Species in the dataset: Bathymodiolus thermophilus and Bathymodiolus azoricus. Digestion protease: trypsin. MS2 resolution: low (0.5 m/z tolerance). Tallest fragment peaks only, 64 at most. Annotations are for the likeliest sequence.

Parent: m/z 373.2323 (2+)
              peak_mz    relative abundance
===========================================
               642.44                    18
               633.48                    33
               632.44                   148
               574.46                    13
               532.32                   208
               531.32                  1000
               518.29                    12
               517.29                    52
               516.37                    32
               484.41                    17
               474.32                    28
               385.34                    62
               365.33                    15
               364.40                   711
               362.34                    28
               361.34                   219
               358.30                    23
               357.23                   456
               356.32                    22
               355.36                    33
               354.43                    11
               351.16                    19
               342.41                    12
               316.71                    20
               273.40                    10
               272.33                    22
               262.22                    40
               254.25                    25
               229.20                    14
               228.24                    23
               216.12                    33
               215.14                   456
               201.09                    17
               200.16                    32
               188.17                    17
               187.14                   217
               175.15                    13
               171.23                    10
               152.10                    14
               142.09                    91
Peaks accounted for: 262.22 [y2+]; 361.34 [y3+]; 474.32 [y4+]; 531.32 [y5+]; 632.44 [y6+]; 215.14 [b2+]; 272.33 [b3+]; 385.34 [b4+]; 254.25 [b3-H2O+]; 187.14 [a2+]; 364.40 [parent-H2O++]; 362.34 [y3+ isotope]; 532.32 [y5+ isotope]; 633.48 [y6+ isotope]
Sequence: ITGIVSR
Confidence: 99%
Elemental formula: C32H60N10O10 | Theoretical neutral mass: 744.4494 Da | Precursor error: +0.9 ppm | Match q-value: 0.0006 | Neutral mass: 744.450 Da | Order not fixed by the main ion series: S6-R7